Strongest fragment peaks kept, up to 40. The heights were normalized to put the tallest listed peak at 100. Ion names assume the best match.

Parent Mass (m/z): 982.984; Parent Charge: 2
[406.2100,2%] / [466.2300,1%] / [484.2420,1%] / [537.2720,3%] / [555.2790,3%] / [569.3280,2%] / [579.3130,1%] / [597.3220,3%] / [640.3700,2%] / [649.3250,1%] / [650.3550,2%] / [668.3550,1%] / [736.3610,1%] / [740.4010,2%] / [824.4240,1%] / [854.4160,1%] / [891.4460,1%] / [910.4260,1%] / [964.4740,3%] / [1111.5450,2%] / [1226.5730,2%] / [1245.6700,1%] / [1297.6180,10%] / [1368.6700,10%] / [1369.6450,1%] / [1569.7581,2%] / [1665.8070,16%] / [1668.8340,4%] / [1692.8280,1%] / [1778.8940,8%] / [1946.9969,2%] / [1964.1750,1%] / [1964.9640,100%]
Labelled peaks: y3 (406.2100), y5 (649.3250), y6 (736.3610), y8 (964.4740), y9 (1111.5450), y10 (1226.5730), y11 (1297.6180), y12 (1368.6700), y15 (1665.8070), y16 (1778.8940), b5 (484.2420), b6 (597.3220), b7 (668.3550), b9 (854.4160), b5-H2O (466.2300), b6-H2O (579.3130), b7-H2O (650.3550), a6 (569.3280), precursor (1964.9640), internal-PSLAAD (555.2790)
ID: ADLPSLAADFVESKDVC[Carbamidomethyl]K (prob. 99%)
Molecular formula: C85H137N21O30S
Share of listed intensity explained: 88%
Backbone bonds with an ion: 11 of 17
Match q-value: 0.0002
Species: Homo sapiens
Cleavage: one end was not made by the enzyme

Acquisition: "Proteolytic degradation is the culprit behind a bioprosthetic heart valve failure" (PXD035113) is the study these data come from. Species of origin: Homo sapiens. enzyme=trypsin. Instrument | maXis.